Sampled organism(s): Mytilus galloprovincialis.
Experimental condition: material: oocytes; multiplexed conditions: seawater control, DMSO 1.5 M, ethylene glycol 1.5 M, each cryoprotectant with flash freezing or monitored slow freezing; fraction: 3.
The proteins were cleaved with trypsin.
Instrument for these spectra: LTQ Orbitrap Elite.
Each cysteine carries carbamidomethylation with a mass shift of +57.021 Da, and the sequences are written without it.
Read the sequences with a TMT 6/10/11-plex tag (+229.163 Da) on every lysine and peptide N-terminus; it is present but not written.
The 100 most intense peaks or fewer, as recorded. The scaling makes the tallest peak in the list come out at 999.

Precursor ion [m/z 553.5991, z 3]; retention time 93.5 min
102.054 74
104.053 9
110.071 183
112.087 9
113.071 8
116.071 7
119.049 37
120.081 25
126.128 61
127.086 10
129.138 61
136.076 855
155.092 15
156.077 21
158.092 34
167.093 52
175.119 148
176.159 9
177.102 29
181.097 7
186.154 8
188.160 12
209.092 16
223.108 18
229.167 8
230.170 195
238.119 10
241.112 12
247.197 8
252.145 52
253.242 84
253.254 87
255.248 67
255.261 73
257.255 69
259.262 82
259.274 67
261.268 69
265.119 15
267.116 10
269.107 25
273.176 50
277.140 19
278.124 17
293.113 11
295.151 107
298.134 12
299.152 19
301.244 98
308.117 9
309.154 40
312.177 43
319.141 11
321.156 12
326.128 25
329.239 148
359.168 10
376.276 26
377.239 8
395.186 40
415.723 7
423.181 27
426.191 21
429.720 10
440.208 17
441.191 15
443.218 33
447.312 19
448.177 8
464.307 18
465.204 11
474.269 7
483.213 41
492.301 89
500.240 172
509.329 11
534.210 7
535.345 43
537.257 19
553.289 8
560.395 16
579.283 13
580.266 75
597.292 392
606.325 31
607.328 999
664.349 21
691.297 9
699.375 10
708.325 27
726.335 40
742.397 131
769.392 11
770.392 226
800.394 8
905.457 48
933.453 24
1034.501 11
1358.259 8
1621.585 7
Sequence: VYDYYEPGMHR (confidence 0.99)
PTMs: only the fixed ones
Error: -0.4 ppm
Share of listed intensity explained: 74%
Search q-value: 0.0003
Protein match: CD109 antigen (MGAL_10B009140, A0A8B6GYA0)
Protein positions: 1521-1531
Organism: Mytilus galloprovincialis
Annotated peaks: 102.054 -> immonium E, 104.053 -> immonium M, 110.071 -> immonium H, 112.087 -> immonium R-NH3, 126.128 -> reporter ion, 129.138 -> reporter ion, 136.076 -> immonium Y, 158.092 -> y1-NH3, 175.119 -> y1, 230.170 -> tag ion, 241.112 -> MH-CO internal, 265.119 -> YE-CO internal, 269.107 -> MH internal, 293.113 -> YE internal, 295.151 -> y2-NH3, 299.152 -> y5 2+, 301.244 -> a1, 312.177 -> y2, 326.128 -> GMH internal, 329.239 -> b1, 423.181 -> PGMH internal, 426.191 -> y3-NH3, 443.218 -> y3, 464.307 -> a2, 483.213 -> y4-NH3, 492.301 -> b2, 500.240 -> y4, 580.266 -> y5-NH3, 597.292 -> y5, 607.328 -> b3, 708.325 -> y6-H2O, 726.335 -> y6, 742.397 -> a4, 770.392 -> b4, 905.457 -> a5, 933.453 -> b5